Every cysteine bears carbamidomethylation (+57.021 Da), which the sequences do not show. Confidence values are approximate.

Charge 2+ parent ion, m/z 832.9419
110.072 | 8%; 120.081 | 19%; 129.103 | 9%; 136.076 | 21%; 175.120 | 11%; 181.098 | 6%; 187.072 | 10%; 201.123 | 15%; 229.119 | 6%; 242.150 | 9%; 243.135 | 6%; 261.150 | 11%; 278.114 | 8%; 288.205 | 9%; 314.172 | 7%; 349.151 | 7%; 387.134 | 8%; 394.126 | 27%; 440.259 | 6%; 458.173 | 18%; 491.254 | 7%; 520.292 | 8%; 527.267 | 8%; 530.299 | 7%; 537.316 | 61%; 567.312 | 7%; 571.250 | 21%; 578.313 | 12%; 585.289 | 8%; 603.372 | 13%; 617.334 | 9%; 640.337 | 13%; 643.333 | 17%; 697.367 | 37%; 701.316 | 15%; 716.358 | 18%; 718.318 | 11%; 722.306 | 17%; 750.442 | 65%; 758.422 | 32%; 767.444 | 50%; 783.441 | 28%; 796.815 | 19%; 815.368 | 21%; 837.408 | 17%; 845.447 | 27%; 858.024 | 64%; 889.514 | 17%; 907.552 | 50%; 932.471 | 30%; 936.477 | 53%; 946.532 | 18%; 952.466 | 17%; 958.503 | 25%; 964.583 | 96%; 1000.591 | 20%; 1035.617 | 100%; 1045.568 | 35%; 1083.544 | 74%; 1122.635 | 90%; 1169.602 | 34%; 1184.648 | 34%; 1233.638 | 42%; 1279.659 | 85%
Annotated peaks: 1035.617 y9, 964.583 y8, 1122.635 y10, 750.442 y6, 120.081 Imm-F, 201.123 a2, 701.316 b7, 603.372 y5, 617.334 y11-NH3^2, 129.103 y1-H2O, 491.254 IFTE internal, 229.119 b2
Matches:
  EVGEQSATIFTELLK - probable, 90%
PTMs: none; Molecular formula: C74H121N17O26; Calculated mass: 1663.8669 Da; Precursor error: +1.4 ppm; Species: Toxoplasma gondii

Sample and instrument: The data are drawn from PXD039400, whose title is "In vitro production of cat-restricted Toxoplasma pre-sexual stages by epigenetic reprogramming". Species in the dataset: Homo sapiens and Toxoplasma gondii RH. Sample conditions: strain: RH AP2XII-1 mAID / AP2XI-2 mAID; material: infected human foreskin fibroblast cells; genotype: AP2XII-1 and AP2XI-2 conditional double knockdown (auxin-inducible degron); treatment: indole-3-acetic acid (AP2 depletion); time: 48 h; medium: DMEM with 10% fetal bovine serum. Digestion was done with trypsin. Which instrument? Q Exactive HF.